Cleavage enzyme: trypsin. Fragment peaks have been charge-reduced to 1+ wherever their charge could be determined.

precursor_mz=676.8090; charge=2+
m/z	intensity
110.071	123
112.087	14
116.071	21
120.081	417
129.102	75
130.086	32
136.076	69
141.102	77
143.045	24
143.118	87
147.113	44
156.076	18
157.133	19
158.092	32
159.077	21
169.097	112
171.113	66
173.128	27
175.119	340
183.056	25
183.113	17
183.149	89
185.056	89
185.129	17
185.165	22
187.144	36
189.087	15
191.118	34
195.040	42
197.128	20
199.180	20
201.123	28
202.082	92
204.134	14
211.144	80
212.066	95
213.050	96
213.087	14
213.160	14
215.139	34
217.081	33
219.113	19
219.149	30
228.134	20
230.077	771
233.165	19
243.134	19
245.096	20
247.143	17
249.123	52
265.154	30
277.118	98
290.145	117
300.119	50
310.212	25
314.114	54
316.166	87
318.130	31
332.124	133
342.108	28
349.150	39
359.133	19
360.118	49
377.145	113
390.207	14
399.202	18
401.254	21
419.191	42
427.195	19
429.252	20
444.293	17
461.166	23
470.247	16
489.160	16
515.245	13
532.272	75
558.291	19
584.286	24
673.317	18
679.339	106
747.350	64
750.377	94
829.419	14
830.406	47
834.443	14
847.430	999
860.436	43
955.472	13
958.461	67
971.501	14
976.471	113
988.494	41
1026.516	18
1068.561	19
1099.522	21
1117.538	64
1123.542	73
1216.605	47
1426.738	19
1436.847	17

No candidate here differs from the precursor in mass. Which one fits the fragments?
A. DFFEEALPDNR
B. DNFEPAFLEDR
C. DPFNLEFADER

Option B. b and y ions with a match: 1 for A, 11 for B and 3 for C.

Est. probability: 99%
Assigned peaks: 175.119 (y(1)) | 290.145 (y(2)) | 419.191 (y(3)) | 532.272 (y(4)) | 679.339 (y(5)) | 750.377 (y(6)) | 847.430 (y(7)) | 976.471 (y(8)) | 1123.542 (y(9)) | 230.077 (b(2)) | 377.145 (b(3)) | 158.092 (y(1)-17) | 515.245 (y(4)-17) | 829.419 (y(7)-18) | 830.406 (y(7)-17) | 958.461 (y(8)-18) | 212.066 (b(2)-18) | 213.050 (b(2)-17) | 359.133 (b(3)-18) | 360.118 (b(3)-17) | 489.160 (b(4)-17) | 202.082 (a(2)) | 349.150 (a(3)) | 141.102 (int PA-28) | 169.097 (int PA) | 191.118 (int AF-28) | 215.139 (int LE-28) | 219.113 (int AF) | 243.134 (int LE) | 249.123 (int FE-28) | 277.118 (int FE) | 316.166 (int PAF) | 429.252 (int PAFL) | 558.291 (int PAFLE) | 673.317 (int PAFLED) | 112.087 (imm R-17) | 120.081 (imm F)